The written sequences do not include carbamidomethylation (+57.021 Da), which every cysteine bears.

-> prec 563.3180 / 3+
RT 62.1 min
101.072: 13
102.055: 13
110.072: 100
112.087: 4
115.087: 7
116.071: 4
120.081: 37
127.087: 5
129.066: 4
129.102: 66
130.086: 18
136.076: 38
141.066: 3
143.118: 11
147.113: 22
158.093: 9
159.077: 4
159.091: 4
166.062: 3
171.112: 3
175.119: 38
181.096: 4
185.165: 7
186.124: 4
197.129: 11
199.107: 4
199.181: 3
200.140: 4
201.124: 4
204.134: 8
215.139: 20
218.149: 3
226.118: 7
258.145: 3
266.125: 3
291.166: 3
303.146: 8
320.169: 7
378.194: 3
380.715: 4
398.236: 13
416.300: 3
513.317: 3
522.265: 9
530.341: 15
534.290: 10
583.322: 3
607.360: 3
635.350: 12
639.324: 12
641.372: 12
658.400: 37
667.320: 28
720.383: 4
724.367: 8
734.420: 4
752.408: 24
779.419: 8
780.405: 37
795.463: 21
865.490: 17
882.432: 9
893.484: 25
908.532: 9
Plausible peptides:
1) YREFAILHQNLKR - 99%
Formula: C77H122N24O19; Monoisotopic mass: 1686.9318 Da; Precursor mass error: +0.2 ppm; Intensity explained: 63%; Cleavages seen: 8 of 12; Source protein: Sorting nexin-27 (SNX27, Q96L92); Residues: 197-209; Taxon: Homo sapiens; Order not shown by the fragments: Y1-R2, E3-A5, L11-K12
Peaks accounted for: immonium H 110.072, y1 175.119, immonium Y 136.076, immonium F 120.081, y5 658.400, b6 780.405, b5 667.320, b7 893.484, a6 752.408, y6 795.463, a7 865.490, y4 530.341, immonium Q 101.072, y6²⁺ 398.236, immonium E 102.055, a5 639.324, y5-NH3 641.372, y7 908.532, y1-NH3 158.093, b2-NH3 303.146, b2 320.169, immonium R-NH3 112.087, y3-NH3²⁺ 200.140, HQ internal 266.125, y4-NH3 513.317, y3 416.300

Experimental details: Species: Homo sapiens. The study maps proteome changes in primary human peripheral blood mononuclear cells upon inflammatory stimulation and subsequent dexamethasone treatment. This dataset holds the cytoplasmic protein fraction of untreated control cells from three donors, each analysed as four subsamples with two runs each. Recorded for this sample: material: peripheral blood mononuclear cells; treatment: untreated control; extract: cytoplasmic proteins; method: LC-MS/MS, Q Exactive. Proteins were subjected to digestion with trypsin. Ion dissociation was performed by HCD.